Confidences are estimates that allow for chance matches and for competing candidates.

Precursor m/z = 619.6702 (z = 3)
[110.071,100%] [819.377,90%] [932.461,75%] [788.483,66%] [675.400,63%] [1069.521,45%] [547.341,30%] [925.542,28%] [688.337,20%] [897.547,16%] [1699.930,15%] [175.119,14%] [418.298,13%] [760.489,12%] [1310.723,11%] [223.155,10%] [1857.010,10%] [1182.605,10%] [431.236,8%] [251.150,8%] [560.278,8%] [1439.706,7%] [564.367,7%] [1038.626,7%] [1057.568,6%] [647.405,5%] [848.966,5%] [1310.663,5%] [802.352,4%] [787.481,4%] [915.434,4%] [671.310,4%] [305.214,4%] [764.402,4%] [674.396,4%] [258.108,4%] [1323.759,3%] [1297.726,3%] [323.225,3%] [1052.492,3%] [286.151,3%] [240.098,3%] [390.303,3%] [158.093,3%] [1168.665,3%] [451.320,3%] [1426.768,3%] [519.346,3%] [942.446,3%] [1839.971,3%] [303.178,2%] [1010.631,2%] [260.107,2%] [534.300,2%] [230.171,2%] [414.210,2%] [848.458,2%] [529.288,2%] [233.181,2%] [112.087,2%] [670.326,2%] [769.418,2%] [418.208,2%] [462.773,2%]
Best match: (tmtpro)-LEQLHIMQEQQR
Posterior probability: 0.99
Formula: C73[13C]7H134N22[15N]2O24S; Bonds covered: 11 of 11; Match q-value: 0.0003; Residues whose order the peaks leave open: none
Fragment ions:
ion	m/z
y1 +R	175.119
y2 +Q	303.178
y3 +Q	431.236
y4 +E	560.278
y5 +Q	688.337
y6 +M	819.377
y7 +I	932.461
y8 +H	1069.521
y9 +L	1182.605
y10 +Q	1310.663
y11 +E	1439.706
b1 +(tmtpro)-L	418.298
b2 +E	547.341
b3 +Q	675.400
b4 +L	788.483
b5 +H	925.542
b6 +I	1038.626
b8 +MQ	1297.726
b9 +E	1426.768
y1-NH3	158.093
y2-NH3	286.151
y3-NH3	414.210
y5-H2O	670.326
y5-NH3	671.310
y6-NH3	802.352
y7-NH3	915.434
y8-NH3	1052.492
a1	390.303
a2	519.346
a3	647.405
a4	760.489
a5	897.547
a6	1010.631
int LH-CO	223.155
int EQ-H2O	240.098
int LH	251.150
int EQ	258.108
int MQ	260.107
immonium H	110.071
immonium R-NH3	112.087
intact tag	305.214

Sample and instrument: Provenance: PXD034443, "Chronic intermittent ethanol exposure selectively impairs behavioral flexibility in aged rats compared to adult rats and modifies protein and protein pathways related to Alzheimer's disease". The sample comes from Rattus norvegicus. Sample conditions: material: hippocampus; time: aged (70 weeks old at start); tmt mix: ethanol gavage and water gavage rats; fraction: 2. The proteins had been digested by trypsin. Instrument | Q Exactive HF.